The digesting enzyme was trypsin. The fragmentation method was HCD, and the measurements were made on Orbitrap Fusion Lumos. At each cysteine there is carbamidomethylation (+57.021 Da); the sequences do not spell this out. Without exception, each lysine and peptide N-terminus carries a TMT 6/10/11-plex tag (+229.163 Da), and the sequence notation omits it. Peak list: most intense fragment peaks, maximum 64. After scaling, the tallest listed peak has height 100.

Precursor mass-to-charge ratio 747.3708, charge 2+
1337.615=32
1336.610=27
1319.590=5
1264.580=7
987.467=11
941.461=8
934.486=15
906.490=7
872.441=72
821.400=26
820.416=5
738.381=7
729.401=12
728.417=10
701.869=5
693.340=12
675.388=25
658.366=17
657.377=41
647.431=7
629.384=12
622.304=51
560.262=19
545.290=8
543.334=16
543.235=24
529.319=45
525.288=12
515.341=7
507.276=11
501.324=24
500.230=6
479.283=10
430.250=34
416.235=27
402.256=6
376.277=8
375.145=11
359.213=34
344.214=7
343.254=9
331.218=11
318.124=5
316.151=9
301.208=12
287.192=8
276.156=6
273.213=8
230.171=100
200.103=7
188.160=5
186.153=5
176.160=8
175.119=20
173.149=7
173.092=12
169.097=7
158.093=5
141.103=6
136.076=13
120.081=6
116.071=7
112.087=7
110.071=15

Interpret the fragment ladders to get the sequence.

Precursor: m/z 747.3708; charge: 2+; neutral mass: 1492.727 Da.

y series from the C-terminal end, starting value H2O + H+ (19.018):
y1 175.119: +156.101 = R
y 560.262: +385.143 = a stretch of undetermined residues
y 872.441: +312.179 = a stretch of undetermined residues
y 987.467: +115.026 = maybe D
Delta (MH+ - last y): 506.27 = perhaps N + Y, after taking off the terminal +229.16 (order unknown)

Here is the b series, read from the N-terminus and starting from a proton (1.007):
b1 287.192: +286.185 = G with the terminal +229.16
b2 344.214: +57.022 = G
b3 507.276: +163.062 = Y
b4 622.304: +115.028 = maybe D
b5 693.340: +71.036 = A
b6 821.400: +128.060 = Q
b7 934.486: +113.086 = L/I

Reading, N- to C-terminus: GGY{115.028}AQL{385.143}R (unresolved stretches are given as masses). Read L as L or I.

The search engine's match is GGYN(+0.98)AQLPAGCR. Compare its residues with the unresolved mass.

The gap of 115.028 is N(+0.98), calculated 115.027.
The gap of 385.143 is PAGC(+57.02), calculated 385.142.
The whole peptide comes to 1492.730 Da, against 1492.727 measured.

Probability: 0.99
Peak annotations:
* 112.087 = immonium R-NH3
* 136.076 = immonium Y
* 158.093 = y1-NH3
* 175.119 = y1
* 230.171 = intact tag
* 287.192 = b1
* 318.124 = y2-NH3
* 344.214 = b2
* 375.145 = y3-NH3
* 479.283 = a3
* 507.276 = b3
* 543.235 = y5-NH3
* 560.262 = y5
* 622.304 = b4
* 693.340 = b5
* 821.400 = b6
* 872.441 = y8
* 906.490 = a7
* 934.486 = b7
* 987.467 = y9